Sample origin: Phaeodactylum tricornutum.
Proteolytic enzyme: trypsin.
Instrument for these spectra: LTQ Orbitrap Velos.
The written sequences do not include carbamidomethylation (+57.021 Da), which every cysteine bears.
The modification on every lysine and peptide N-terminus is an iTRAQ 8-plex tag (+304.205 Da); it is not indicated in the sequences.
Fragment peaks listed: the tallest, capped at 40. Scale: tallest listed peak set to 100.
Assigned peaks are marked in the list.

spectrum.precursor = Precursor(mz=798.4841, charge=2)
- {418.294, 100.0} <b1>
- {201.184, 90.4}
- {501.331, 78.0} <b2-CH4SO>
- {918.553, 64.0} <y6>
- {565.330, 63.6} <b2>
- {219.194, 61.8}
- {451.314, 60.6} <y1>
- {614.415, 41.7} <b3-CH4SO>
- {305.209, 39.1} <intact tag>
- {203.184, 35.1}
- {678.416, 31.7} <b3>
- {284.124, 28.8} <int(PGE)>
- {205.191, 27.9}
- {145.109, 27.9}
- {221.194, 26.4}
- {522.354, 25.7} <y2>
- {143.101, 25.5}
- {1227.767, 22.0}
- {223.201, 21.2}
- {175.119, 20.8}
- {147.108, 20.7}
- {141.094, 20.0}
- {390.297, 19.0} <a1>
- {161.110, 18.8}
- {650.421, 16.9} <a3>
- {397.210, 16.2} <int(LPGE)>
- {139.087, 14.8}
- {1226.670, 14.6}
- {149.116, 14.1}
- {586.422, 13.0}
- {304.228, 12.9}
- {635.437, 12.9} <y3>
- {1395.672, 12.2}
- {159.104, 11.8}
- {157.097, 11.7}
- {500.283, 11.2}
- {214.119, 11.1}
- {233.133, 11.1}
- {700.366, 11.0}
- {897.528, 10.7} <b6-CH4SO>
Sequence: LM(+15.99)LPGELAK
Certainty: high, 99%
Formula: C58[13C]14H126N16[15N]2O19S
Monoisotopic mass: 1594.9578 Da
Precursor error: -2.6 ppm
Matched intensity: 52%
Bond coverage: 6 of 8
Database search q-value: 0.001
Taxon: Phaeodactylum tricornutum
Observed mass: 1594.954 Da
Order not shown by the fragments: P4-E6